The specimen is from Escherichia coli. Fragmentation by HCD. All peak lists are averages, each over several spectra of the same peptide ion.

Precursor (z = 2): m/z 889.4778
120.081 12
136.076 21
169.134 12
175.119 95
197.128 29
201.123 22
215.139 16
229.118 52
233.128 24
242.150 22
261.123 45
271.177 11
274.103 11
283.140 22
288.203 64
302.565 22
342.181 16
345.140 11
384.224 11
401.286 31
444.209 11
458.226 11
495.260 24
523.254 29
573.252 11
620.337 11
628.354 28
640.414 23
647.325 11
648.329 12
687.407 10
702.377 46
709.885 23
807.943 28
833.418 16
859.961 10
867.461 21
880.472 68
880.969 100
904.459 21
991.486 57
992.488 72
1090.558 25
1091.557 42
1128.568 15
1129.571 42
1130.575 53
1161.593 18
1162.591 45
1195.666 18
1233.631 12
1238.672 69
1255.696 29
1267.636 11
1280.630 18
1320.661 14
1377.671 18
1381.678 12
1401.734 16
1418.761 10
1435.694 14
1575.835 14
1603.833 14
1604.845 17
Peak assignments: y1 +R at 175.119, y2 +I at 288.203, y3 +I at 401.286, y10 at 1255.696, y10++ at 628.354, y11 +Y at 1418.761, y11++ at 709.885, y13++ +PV at 807.943, b2 +YP at 261.123, b4 +VY at 523.254, b11 at 1377.671, b13 +II at 1603.833, y2-NH3 at 271.177, y10-NH3 at 1238.672, y11-NH3 at 1401.734, b3-H2O at 342.181, a2 at 233.128, a4 at 495.260, a13 at 1575.835, parent-H2O++ at 880.472, parent-NH3++ at 880.969, int. PV-CO at 169.134, int. PV at 197.128, imm Y at 136.076, b13 isotope at 1604.845
ID: YPVYPETERLEIIR
Match confidence: firm, 99%
Theoretical neutral mass: 1776.9410 Da | Bonds covered: 7 of 13